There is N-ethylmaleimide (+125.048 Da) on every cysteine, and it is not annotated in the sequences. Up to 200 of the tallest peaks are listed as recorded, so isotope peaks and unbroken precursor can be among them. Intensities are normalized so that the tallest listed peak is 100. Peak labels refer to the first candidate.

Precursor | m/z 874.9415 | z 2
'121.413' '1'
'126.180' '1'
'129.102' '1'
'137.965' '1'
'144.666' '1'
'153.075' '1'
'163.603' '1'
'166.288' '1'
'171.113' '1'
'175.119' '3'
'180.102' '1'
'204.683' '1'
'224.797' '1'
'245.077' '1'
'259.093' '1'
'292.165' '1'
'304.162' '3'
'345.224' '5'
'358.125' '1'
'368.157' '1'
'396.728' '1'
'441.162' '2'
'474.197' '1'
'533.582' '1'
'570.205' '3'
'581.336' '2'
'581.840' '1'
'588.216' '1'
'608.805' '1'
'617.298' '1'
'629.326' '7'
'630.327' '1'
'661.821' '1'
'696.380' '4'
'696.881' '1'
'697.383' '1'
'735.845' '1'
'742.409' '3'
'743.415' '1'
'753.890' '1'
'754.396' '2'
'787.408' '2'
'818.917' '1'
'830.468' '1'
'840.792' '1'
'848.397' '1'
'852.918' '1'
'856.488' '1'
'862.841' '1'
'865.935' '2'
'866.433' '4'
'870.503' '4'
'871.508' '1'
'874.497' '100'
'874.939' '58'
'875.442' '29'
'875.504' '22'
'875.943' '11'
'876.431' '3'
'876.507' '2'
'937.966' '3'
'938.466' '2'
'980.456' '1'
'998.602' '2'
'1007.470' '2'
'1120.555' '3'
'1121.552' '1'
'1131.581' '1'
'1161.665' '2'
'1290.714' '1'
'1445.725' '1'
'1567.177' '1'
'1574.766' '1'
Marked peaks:
mz,ion
175.119,y1
304.162,y2
629.326,y5
742.409,y6
870.503,y7
998.602,y8
1161.665,y9
581.336,y9^2+
1290.714,y10
696.380,y11^2+
753.890,y12^2+
358.125,b3
588.216,b5
1007.470,b8
1120.555,b9
1445.725,b12
1574.766,b13
441.162,b4-18
570.205,b5-18
865.935,precursor-18^2+
866.433,precursor-17^2+
874.939,precursor^2+
245.077,internal ED
259.093,internal EE
292.165,internal YK
581.840,y9^2+ isotope
630.327,y5 isotope
696.881,y11^2+ isotope
697.383,y11^2+ 2nd isotope
743.415,y6 isotope
754.396,y12^2+ isotope
871.508,y7 isotope
875.442,precursor^2+ isotope
875.943,precursor^2+ 2nd isotope
1121.552,b9 isotope
Sequences that fit:
* [Acetyl]-AEDTEYKKLPVEER	high, 99%
Mods: acetylation on the N-terminus
Elemental formula: C76H121N19O28
Calculated mass: 1747.8628 Da
Backbone bonds with an ion: 10 of 13
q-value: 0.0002
Source protein: Protein mini spindles (msps, Q9VEZ3)
Species: Drosophila melanogaster
Neutral mass: 1747.868 Da
Order taken from the database: A1-E2, P10-E12

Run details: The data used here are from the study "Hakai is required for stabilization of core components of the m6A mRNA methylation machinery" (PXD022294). Biological source: Drosophila melanogaster. Recorded for this sample: strain: S2R+; material: cells; genotype: control knockdown (lacZ dsRNA). The proteins underwent trypsin digestion. Data were collected with HCD fragmentation on Q Exactive Plus.